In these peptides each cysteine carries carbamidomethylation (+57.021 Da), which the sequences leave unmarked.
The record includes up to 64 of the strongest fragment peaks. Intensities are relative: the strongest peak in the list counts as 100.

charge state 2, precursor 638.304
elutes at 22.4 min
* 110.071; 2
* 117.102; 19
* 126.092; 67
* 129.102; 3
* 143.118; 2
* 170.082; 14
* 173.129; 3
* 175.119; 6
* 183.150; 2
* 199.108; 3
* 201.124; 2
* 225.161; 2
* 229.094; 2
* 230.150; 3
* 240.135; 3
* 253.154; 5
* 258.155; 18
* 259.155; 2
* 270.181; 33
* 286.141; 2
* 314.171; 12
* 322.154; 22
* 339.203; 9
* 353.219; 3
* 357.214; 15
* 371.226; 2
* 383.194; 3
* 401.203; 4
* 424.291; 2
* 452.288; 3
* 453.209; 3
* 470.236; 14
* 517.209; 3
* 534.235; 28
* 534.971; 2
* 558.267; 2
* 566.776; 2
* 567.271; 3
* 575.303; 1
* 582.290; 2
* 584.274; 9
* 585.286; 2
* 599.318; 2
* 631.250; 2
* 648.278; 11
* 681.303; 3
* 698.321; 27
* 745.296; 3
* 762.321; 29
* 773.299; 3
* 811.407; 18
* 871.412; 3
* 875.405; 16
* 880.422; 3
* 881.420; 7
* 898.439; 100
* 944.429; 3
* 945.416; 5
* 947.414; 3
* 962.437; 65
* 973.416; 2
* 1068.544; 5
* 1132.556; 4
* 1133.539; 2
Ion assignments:
898.439  y8-CH4SO
962.437  y8
762.321  y6
534.235  y4
698.321  y6-CH4SO
322.154  y2
258.155  y2-CH4SO
811.407  y7-CH4SO
875.405  y7
470.236  y4-CH4SO
314.171  b2
648.278  y5
175.119  y1
945.416  y8-NH3
401.203  b3
944.429  y8-H2O
383.194  b3-H2O
745.296  y6-NH3
517.209  y4-NH3
631.250  y5-NH3
Suggested sequence: VK(mal)SINNPDM(ox)R, near certain, 99%
Chemical formula: C51H86N16O20S
Cleavages seen: 7 of 9
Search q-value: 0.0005
Protein match: ATP-citrate synthase (Acly, Q91V92)
Position in protein: 967-976
Order not fixed by the main ion series: V1-K2, P7-D8

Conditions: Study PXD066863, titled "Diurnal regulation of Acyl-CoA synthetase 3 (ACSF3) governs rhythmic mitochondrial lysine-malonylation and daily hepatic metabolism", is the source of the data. The sample originates from Mus musculus. Experimental condition: material: liver; genotype: Acsf3 knockdown (sh-Acsf3); time: 21 hour; extract: anti-malonyl-lysine antibody enrichment; spike-in: heavy SILAC liver reference mix. Digested with trypsin. Tandem mass spectra were obtained on Orbitrap Exploris 480 by means of HCD fragmentation.